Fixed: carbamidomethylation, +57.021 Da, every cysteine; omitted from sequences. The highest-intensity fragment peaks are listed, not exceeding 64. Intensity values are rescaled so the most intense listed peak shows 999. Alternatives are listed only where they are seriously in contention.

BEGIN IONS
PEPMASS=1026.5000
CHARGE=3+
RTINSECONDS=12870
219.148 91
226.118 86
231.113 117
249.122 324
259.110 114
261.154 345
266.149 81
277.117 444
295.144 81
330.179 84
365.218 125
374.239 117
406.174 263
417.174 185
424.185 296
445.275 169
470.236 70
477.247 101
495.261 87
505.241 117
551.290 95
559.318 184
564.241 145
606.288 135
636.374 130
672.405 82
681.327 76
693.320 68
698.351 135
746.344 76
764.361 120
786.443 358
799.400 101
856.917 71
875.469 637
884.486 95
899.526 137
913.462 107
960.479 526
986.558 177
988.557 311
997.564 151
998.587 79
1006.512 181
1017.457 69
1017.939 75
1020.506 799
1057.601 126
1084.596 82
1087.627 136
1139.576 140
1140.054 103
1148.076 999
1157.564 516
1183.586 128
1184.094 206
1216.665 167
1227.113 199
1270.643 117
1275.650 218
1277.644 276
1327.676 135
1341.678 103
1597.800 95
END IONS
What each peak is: 681.327 -> y6 | 1020.506 -> y9 +PEL | 1157.564 -> y10 +H | 1270.643 -> y11 +I | 1341.678 -> y12 +A | 1597.800 -> y14 +QQ | 799.400 -> y14^2 | 856.917 -> y15^2 +D | 913.462 -> y16^2 +I | 1006.512 -> y18^2 +SV | 1148.076 -> y20^2 +PW | 1183.586 -> y21^2 +A | 1227.113 -> y22^2 +S | 1277.644 -> y23^2 +T | 277.117 -> b2 +EF | 424.185 -> b3 +F | 259.110 -> b2-18 | 406.174 -> b3-18 | 505.241 -> b4-18 | 606.288 -> b5-18 | 693.320 -> b6-18 | 764.361 -> b7-18 | 249.122 -> a2 | 295.144 -> int. FF | 470.236 -> int. PWSV | 477.247 -> int. IHPE | 495.261 -> int. FFVT | 698.351 -> int. PWSVID | 1184.094 -> y21^2+i
Call: EFFVTSAPWSVIDQQAIHPELNGATYR via the M+1 peak (prob. 90%)
Modifications: none
Chemical formula: C141H206N36O42
Explained intensity: 52%
Bonds covered: 15 of 26
Protein match: C-terminal-binding protein 2 (CTBP2, P56545)

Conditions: The sample derives from Homo sapiens. Sample details: material: glioblastoma cell line cells. The data were collected using HCD fragmentation.